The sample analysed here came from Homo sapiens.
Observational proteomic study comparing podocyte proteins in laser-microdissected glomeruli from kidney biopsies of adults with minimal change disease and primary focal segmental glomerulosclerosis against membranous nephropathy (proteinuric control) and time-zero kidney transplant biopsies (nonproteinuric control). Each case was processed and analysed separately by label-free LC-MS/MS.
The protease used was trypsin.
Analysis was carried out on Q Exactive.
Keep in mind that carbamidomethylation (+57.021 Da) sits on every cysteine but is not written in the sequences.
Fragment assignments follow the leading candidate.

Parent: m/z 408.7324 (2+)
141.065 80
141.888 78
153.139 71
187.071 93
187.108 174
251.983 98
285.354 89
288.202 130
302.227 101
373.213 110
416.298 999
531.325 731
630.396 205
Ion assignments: y3 416.298, y4 531.325, y5 630.396, y2 288.202, y6 2+ 373.213, b2 187.071
Assignment: ADVDKIR [almost certain]
PTMs: none
Chemical formula: C34H61N11O12
Calculated mass: 815.4501 Da
Precursor error: +0.2 ppm
Matched intensity: 77%
Protein match: Midasin (MDN1, Q9NU22)
Residues: 4399-4405
Species: Homo sapiens
Neutral mass: 815.450 Da
Residues whose order the peaks leave open: I6-R7